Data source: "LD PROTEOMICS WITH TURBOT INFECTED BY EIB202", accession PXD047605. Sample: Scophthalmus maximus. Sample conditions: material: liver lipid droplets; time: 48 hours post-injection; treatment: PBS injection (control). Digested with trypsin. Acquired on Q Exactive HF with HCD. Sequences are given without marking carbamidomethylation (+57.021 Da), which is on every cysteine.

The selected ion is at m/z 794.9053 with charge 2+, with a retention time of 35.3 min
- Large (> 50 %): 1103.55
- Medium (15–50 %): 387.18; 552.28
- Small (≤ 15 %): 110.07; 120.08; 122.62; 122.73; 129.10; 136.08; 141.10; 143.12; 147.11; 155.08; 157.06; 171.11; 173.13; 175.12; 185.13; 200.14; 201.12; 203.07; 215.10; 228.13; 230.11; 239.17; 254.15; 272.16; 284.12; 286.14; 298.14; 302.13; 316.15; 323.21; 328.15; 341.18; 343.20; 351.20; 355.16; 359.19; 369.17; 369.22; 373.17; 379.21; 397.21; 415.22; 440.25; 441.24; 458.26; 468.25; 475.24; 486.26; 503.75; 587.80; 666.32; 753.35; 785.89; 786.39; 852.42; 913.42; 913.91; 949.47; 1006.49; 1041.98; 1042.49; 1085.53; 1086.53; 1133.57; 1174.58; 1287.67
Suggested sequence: VN[Deamidated]SLAPGPVSGTEGFR
Probability correct: 98%
Error: +4.3 ppm; Share of listed intensity explained: 81%; Stretches of unproven order: V1-N2, G11-E13, G14-F15
Peaks accounted for: immonium F 120.08, int(PG) 155.08, int(SL-CO) 173.13, y1 175.12, int(LA) 185.13, int(SL) 201.12, int(N[Deamidated]S) 203.07, b2 215.10, int(GPV) 254.15, int(SLA) 272.16, b3-H2O 284.12, int(N[Deamidated]SL-H2O) 298.14, b3 302.13, int(N[Deamidated]SL) 316.15, int(GPVS) 341.18, int(PGPV) 351.20, y3 379.21, int(N[Deamidated]SLA) 387.18, b4-H2O 397.21, b4 415.22, a5 458.26, b5-H2O 468.25, y9 2+ 475.24, b5 486.26, y10 2+ 503.75, y11 2+ 552.28, y12 2+ 587.80, y6 666.32, y7 753.35, precursor-NH3 2+ 786.39, y8 852.42, y9 949.47, y10 1006.49, y11-H2O 1085.53, y11 1103.55, y12 1174.58, y13 1287.67